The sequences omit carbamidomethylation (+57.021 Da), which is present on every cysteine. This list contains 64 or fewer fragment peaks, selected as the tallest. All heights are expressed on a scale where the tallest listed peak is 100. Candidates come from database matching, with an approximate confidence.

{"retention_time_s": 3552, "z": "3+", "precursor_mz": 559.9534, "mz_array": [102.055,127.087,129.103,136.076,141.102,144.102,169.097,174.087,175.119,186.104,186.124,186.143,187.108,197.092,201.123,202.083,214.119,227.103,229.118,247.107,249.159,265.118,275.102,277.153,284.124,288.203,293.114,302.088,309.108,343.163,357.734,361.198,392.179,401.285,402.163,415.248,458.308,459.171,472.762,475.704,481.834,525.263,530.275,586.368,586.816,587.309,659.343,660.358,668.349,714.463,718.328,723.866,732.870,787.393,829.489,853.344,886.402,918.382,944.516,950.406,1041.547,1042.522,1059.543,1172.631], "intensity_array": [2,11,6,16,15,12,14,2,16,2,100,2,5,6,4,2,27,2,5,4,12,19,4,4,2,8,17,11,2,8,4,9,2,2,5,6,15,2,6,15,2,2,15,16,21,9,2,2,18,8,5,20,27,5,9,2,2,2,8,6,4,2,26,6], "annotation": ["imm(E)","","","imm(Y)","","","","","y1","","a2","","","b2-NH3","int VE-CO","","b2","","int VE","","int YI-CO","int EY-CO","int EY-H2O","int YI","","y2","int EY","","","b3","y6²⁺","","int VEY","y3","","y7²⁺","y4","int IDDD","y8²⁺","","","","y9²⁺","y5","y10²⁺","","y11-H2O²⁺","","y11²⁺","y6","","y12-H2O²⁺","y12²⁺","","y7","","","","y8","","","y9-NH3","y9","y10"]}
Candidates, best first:
#1 NVEYIDDDKQGIIR [almost certain]
Modifications: none | Elemental formula: C72H116N20O26 | Explained intensity: 74% | Bonds covered: 12 of 13 | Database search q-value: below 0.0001 | Protein's organism: Liquorilactobacillus hordei | Precursor neutral mass: 1676.838 Da

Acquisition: Sample conditions: organism: Liquorilactobacillus hordei; strain: TMW 1.1822; material: whole culture cells; treatment: none (single culture); time: 10 hour; medium: water kefir medium. The digest was prepared with trypsin. Fragmentation: HCD; instrument: Q Exactive HF.